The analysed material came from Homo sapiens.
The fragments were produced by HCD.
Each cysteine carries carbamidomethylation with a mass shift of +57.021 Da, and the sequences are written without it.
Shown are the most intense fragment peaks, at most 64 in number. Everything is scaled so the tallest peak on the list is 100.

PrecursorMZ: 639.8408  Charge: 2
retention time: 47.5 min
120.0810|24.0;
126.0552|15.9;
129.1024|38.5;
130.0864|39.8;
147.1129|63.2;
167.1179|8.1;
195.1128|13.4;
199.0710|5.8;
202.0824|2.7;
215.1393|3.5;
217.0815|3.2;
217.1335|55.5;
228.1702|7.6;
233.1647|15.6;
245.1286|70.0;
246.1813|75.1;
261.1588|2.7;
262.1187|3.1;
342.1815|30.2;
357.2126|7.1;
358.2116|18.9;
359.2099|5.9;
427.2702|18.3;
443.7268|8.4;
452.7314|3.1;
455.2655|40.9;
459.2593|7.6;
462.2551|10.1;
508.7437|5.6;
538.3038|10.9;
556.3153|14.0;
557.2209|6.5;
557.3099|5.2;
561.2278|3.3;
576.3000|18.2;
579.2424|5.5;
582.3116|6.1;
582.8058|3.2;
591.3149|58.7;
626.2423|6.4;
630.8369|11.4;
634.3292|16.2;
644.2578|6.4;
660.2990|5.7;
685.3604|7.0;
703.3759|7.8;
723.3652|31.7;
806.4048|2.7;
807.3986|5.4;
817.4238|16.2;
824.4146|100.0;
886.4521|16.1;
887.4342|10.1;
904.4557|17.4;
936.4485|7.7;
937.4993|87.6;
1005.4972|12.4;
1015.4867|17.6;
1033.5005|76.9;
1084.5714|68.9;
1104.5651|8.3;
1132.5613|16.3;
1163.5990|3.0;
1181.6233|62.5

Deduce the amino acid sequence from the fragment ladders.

The neutral mass calculated from the precursor m/z 639.8408 and charge 2+ is 1277.667 Da.

From the C-terminus, the y series, with water plus one proton (19.018) as its origin:
y1 147.1129: +128.0951 = K
y2 246.1813: +99.0684 = V
y4 462.2551: +216.0738 = possibly D + T, or E + S
y5 576.3000: +114.0449 = N
y6 723.3652: +147.0652 = F
y7 824.4146: +101.0494 = T
y8 937.4993: +113.0847 = L/I
y9 1084.5714: +147.0721 = F
y10 1181.6233: +97.0519 = P
From: last y ion; to: whole peptide (MH+); difference: 97.05 = P

b series read N-terminus first; origin at a proton (1.007):
b2 195.1128: +194.1055 = a gap consistent with P + P
b3 342.1815: +147.0687 = F
b4 455.2655: +113.0840 = L/I
b5 556.3153: +101.0498 = T
b6 703.3759: +147.0606 = F
b7 817.4238: +114.0479 = N
b8 904.4557: +87.0319 = S
b9 1033.5005: +129.0448 = E
b10 1132.5613: +99.0608 = V
Beyond the last b ion, up to the whole peptide (MH+, less water): 128.10 = K

Assigned peptide PPFITFNSEVK, theoretical mass 1277.666 Da. Telling L from I takes more than these masses.

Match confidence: 0.99
Peaks accounted for:
| m/z | ion |
|---|---|
| 824.4146 | y7+ |
| 937.4993 | y8+ |
| 1033.5005 | b9+ |
| 246.1813 | y2+ |
| 245.1286 | internal-PF |
| 1084.5714 | y9+ |
| 147.1129 | y1+ |
| 1181.6233 | y10+ |
| 591.3149 | y10++ |
| 217.1335 | internal-PF-CO |
| 455.2655 | b4+ |
| 130.0864 | y1-NH3+ |
| 129.1024 | y1-H2O+ |
| 723.3652 | y6+ |
| 342.1815 | b3+ |
| 120.0810 | imm F |
| 358.2116 | internal-PFI |
| 427.2702 | a4+ |
| 576.3000 | y5+ |
| 1015.4867 | b9-H2O+ |
| 904.4557 | b8+ |
| 1132.5613 | b10+ |
| 817.4238 | b7+ |
| 886.4521 | b8-H2O+ |
| 233.1647 | internal-FI-CO |
| 556.3153 | b5+ |
| 195.1128 | b2+ |
| 630.8369 | precursor-H2O++ |
| 538.3038 | b5-H2O+ |
| 462.2551 | y4+ |
| 887.4342 | b8-NH3+ |
| 167.1179 | a2+ |
| 703.3759 | b6+ |
| 228.1702 | y2-H2O+ |
| 459.2593 | internal-PFIT |
| 357.2126 | y3-H2O+ |
| 582.3116 | y10-H2O++ |
| 199.0710 | internal-SE-H2O |
| 215.1393 | internal-IT |
| 217.0815 | internal-SE |
| 582.8058 | y10-NH3++ |
| 262.1187 | internal-FN |
| 261.1588 | internal-FI |
| 202.0824 | internal-NS |
| 806.4048 | y7-H2O+ |